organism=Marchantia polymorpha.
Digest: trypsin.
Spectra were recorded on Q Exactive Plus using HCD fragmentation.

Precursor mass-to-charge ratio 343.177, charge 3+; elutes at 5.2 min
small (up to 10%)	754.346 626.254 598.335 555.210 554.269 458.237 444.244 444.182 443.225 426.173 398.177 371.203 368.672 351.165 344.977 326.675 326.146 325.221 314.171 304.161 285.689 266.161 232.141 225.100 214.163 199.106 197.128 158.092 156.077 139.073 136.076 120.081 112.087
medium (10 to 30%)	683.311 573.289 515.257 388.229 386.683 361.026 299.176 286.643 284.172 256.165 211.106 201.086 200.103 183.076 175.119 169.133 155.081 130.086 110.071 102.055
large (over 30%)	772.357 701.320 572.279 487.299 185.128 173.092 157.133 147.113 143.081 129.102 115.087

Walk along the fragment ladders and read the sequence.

With m/z 343.177 and charge 3+, the precursor has a neutral mass of 1026.509 Da.

Beginning at water plus a proton (19.018), read the y ions from the C-terminus:
y1 147.113: +128.095 = K
y2 284.172: +137.059 = H
y3 371.203: +87.031 = S
y4 458.237: +87.034 = S
y5 515.257: +57.020 = G
y6 572.279: +57.022 = G
y7 701.320: +129.041 = E
y8 772.357: +71.037 = A
From the last y ion up to MH+: 255.16 = maybe R + V; order not shown

b series read N-terminus first; origin at a proton (1.007):
b2 143.081: +142.074 = perhaps A + A
b3 256.165: +113.084 = L/I

Partial sequence: <142.074>LAEGGSSHK. L stands for leucine or isoleucine, which have the same mass.

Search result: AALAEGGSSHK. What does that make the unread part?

- AA: calculated 142.074, observed 142.074
The peptide's calculated mass is 1026.509 Da.

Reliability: near certain, 99%
What each peak is:
y1+: 147.113
y2+: 284.172
y3+: 371.203
y4+: 458.237
y5+: 515.257
y6+: 572.279
y6++: 286.643
y7+: 701.320
y7++: 351.165
y8+: 772.357
y8++: 386.683
y9++: 443.225
b2+: 143.081
b3+: 256.165
y1-H2O+: 129.102
y1-NH3+: 130.086
y2-H2O+: 266.161
y6-H2O+: 554.269
y7-H2O+: 683.311
y8-H2O+: 754.346
a2+: 115.087
int. AL-CO: 157.133
int. AE-CO: 173.092
int. AE-H2O: 183.076
int. AL: 185.128
int. AE: 201.086
int. SH: 225.100
int. LAE: 314.171
Imm-E: 102.055
Imm-H: 110.071